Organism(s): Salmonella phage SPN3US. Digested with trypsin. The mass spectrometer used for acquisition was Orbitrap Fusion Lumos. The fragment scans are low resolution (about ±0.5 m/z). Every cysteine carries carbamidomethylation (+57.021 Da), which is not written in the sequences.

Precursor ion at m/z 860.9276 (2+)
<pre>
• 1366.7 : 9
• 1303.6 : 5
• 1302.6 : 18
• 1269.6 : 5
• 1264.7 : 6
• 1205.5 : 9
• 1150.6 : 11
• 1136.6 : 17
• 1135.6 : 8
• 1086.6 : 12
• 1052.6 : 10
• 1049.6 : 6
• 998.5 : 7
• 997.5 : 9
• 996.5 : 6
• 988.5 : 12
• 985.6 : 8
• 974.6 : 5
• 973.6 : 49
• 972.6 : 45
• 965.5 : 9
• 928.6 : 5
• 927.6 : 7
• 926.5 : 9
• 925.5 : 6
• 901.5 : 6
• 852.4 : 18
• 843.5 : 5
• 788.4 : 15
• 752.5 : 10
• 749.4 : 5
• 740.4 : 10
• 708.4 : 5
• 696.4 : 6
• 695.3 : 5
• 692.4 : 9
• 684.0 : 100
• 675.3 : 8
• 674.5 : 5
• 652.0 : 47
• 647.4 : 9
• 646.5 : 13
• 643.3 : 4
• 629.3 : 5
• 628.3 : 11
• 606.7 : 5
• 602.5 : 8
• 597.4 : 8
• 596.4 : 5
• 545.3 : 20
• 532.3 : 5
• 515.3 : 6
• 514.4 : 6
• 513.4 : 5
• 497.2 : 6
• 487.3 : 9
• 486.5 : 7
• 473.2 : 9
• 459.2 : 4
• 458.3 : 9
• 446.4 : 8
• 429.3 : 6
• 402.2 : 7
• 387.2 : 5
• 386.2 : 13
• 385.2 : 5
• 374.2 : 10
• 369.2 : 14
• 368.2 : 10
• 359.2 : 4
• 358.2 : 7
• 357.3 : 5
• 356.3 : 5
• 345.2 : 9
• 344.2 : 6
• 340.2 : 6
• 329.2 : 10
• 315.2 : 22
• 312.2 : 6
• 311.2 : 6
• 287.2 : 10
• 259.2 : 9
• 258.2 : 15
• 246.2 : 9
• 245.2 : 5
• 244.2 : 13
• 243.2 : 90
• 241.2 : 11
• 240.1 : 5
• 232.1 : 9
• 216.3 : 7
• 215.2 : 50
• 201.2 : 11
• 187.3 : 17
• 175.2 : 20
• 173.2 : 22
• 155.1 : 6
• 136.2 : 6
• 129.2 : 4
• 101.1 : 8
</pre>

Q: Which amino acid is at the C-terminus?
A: Arginine, symbol R.

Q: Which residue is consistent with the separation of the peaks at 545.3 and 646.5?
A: The gap equals 101.2 and corresponds to threonine (T), which has a residue mass of 101.0.

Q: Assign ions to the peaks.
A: 175.2 (y1 +R) | 232.1 (y2 +G) | 345.2 (y3 +L) | 545.3 (y5 +SL) | 646.5 (y6 +T) | 972.6 (y9 +PND) | 1135.6 (y10 +Y) | 201.2 (b2 +TV) | 329.2 (b3 +Q) | 749.4 (b6 +EQY) | 215.2 (y2-NH3) | 628.3 (y6-H2O) | 311.2 (b3-H2O) | 173.2 (a2) | 458.3 (b4 or y4) | 136.2 (imm Y)

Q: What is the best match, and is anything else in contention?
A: TVQEQYPNDTSLLGR (prob. 99%)

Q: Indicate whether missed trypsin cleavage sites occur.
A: No site was missed.

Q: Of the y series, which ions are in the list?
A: y1, y2, y3, y5, y6, y9 and y10.

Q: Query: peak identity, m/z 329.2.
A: Assignment for m/z 329.2: b3, i.e. the first 3 residues (TVQ), charge 1+.

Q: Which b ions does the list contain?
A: b2, b3 and b6.